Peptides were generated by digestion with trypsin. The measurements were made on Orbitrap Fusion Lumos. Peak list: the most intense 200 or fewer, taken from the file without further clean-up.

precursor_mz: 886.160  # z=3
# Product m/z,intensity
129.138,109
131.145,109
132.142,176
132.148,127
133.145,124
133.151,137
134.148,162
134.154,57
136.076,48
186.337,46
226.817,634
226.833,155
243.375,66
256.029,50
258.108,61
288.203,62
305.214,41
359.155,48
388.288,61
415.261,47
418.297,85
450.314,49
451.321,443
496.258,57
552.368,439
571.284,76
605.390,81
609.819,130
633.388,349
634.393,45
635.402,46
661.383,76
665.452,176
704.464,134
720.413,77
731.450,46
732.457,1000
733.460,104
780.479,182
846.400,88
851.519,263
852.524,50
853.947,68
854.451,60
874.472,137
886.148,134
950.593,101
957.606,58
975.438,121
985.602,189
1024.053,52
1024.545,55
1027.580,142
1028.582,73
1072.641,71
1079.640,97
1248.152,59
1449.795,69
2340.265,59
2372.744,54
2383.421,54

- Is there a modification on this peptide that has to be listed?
  Yes, list a TMTpro tag on the N-terminus and a TMTpro tag on K19.

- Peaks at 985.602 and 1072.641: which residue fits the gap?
  Peak-to-peak difference 87.039; matches serine (S), residue mass 87.032.

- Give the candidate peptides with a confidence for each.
  #1 [+304.2071]-LSQVPGVSFTEQEVADLTK[+304.2071], almost certain

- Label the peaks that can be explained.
  y1: 451.321
y2: 552.368
y3: 665.452
y4: 780.479
y5: 851.519
y6: 950.593
y7: 1079.640
b1: 418.297
b3: 633.388
b4: 732.457
b7: 985.602
b8: 1072.641
b11: 1449.795
a3: 605.390
a4: 704.464
a7: 957.606
internal-EQ: 258.108
internal-TEQ: 359.155
whole tag: 305.214
tag reporter: 129.138
tag reporter: 131.145
tag reporter: 132.142
tag reporter: 132.148
tag reporter: 133.145
tag reporter: 133.151
tag reporter: 134.148
tag reporter: 134.154
b3 M+1: 634.393
b4 M+1: 733.460
y5 M+1: 852.524